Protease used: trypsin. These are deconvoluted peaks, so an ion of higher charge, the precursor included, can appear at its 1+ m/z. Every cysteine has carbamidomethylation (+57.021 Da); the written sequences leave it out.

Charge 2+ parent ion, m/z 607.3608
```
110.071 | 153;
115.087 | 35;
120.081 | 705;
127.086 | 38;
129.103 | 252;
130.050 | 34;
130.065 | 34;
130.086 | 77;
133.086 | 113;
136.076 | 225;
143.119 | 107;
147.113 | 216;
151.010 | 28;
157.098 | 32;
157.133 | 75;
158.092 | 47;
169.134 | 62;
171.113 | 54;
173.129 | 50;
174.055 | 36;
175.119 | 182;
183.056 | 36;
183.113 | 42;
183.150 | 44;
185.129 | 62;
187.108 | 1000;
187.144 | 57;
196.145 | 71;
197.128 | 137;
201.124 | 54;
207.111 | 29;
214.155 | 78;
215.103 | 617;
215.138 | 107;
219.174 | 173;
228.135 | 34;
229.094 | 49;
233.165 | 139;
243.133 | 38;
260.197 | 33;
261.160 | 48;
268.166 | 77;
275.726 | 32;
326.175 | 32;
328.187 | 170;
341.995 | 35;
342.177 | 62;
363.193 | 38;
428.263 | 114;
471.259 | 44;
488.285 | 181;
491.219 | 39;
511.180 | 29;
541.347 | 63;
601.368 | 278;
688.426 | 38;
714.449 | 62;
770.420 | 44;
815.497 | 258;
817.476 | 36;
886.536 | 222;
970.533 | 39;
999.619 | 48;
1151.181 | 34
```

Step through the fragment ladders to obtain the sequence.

Precursor: m/z 607.3608; charge: 2+; neutral mass: 1212.707 Da.

y ions: C-terminus first, starting mass water plus a proton (19.018):
y1 147.113: +128.095 = K
y2 260.197: +113.084 = L/I
y4 488.285: +228.088 = possibly M + P, or N + N
y5 601.368: +113.083 = L/I
y6 714.449: +113.081 = L/I
y7 815.497: +101.048 = T
y8 886.536: +71.039 = A
y9 999.619: +113.083 = L/I
Interval from the last y ion to the full peptide (MH+): 214.10 = possibly D + V

The b ions, taken from the N-terminus, build up from a proton (1.007):
b2 215.103: +214.096 = possibly D + V
b3 328.187: +113.084 = L/I

These steps get as far as (214.096 Da)LATLL(228.088 Da)LK, leaving the gaps open. Mass does not tell L from I, so L stands for either.

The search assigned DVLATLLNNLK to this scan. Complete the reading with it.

The gap of 214.096 is DV, calculated 214.095.
The gap of 228.088 is NN, calculated 228.086.
The whole peptide comes to 1212.708 Da, against 1212.707 measured.

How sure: 99%
Fragment annotation: y1-H2O+ (129.10), y1-NH3+ (130.09), y1+ (147.11), int(LA-CO) (157.13), int(LA) (185.13), a2+ (187.11), int(TL-CO) (187.14), int(TL-H2O) (197.13), b2+ (215.10), int(TL) (215.14), int(LN) (228.14), int(NN) (229.09), y2+ (260.20), b3+ (328.19), int(LNN) (342.18), y4-NH3+ (471.26), y4+ (488.29), y5+ (601.37), y6+ (714.45), y7+ (815.50), y8+ (886.54), y9+ (999.62)